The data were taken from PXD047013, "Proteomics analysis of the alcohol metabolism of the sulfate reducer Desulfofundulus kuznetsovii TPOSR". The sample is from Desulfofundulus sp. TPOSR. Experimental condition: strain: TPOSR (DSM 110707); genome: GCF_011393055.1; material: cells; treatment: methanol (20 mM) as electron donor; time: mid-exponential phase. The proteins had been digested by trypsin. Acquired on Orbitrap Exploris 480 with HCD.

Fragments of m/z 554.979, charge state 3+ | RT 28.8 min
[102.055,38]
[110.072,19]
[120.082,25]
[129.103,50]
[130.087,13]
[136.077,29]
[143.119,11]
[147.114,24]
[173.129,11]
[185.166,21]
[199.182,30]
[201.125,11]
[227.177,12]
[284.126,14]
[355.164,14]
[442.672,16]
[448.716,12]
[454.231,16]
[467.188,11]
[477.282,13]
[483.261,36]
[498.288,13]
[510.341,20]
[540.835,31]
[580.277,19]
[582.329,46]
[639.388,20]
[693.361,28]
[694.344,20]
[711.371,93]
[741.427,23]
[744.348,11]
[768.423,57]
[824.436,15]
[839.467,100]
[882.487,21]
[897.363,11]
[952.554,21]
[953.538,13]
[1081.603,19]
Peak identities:
- y1+ +K, 147.114
- y4+ +HLL, 510.341
- y5+ +E, 639.388
- y6+ +E, 768.423
- y7+ +A, 839.467
- y8+ +I, 952.554
- y9+ +E, 1081.603
- b5+, 483.261
- b6+ +V, 582.329
- b7+ +E, 711.371
- y1-H2O+, 129.103
- y1-NH3+, 130.087
- b7-H2O+, 693.361
- b7-NH3+, 694.344
- LL-CO internal, 199.182
- LL internal, 227.177
- PAD internal, 284.126
- PADA internal, 355.164
- PADAV internal, 454.231
- imm. E, 102.055
- imm. H, 110.072
Potential peptides:
* KPADAVEIAEEHLLK (0.99)
Chemical formula: C74H123N19O24
Calculated mass: 1661.8988 Da
Explained intensity: 68%
Bonds covered: 8 of 14
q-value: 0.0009
Observed mass: 1661.915 Da
Termini: one end was not made by the enzyme